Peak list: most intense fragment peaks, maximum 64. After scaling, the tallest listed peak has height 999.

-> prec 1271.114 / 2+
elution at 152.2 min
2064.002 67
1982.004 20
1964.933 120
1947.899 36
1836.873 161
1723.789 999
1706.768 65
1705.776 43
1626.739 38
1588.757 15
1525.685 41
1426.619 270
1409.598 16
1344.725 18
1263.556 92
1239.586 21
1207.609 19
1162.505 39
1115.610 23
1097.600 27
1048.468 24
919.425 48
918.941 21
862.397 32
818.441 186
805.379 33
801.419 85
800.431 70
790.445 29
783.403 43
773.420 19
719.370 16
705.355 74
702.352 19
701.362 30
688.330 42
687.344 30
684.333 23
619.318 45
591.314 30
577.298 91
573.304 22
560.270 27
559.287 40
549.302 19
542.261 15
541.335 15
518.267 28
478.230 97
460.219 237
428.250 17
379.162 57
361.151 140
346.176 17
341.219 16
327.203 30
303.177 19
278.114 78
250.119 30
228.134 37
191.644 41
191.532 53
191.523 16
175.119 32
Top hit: NYTVVQLPTVYTNENGETSQQR (very strong)
Chemical formula: C108H169N31O40; Intensity explained: 89%; Cleavages seen: 18 of 21; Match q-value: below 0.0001
Fragment ions: y1 at 175.119, y2 at 303.177, y4 at 518.267, y5 at 619.318, y7 at 805.379, y8 at 919.425, y9 at 1048.468, y10 at 1162.505, y11 at 1263.556, y12 at 1426.619, y13 at 1525.685, y14 at 1626.739, y15 at 1723.789, y15++ at 862.397, y16 at 1836.873, y16++ at 918.941, y17 at 1964.933, y18 at 2064.002, b2 at 278.114, b3 at 379.162, b4 at 478.230, b5 at 577.298, b6 at 705.355, b7 at 818.441, b10 at 1115.610, y12-NH3 at 1409.598, y15-H2O at 1705.776, y15-NH3 at 1706.768, y17-NH3 at 1947.899, b3-H2O at 361.151, b4-H2O at 460.219, b5-H2O at 559.287, b5-NH3 at 560.270, b6-H2O at 687.344, b6-NH3 at 688.330, b7-H2O at 800.431, b7-NH3 at 801.419, b10-H2O at 1097.600, a2 at 250.119, a5 at 549.302, a7 at 790.445, VQ internal at 228.134, VVQ internal at 327.203, VQL internal at 341.219, TVVQ internal at 428.250

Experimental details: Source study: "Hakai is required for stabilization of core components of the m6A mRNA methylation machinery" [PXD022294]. The sample was sourced from Drosophila melanogaster. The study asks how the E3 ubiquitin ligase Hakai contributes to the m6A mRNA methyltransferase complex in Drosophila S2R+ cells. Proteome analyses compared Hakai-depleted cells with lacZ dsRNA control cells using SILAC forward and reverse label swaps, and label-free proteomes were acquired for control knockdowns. Proteins were digested with trypsin. Acquisition: HCD on Q Exactive Plus.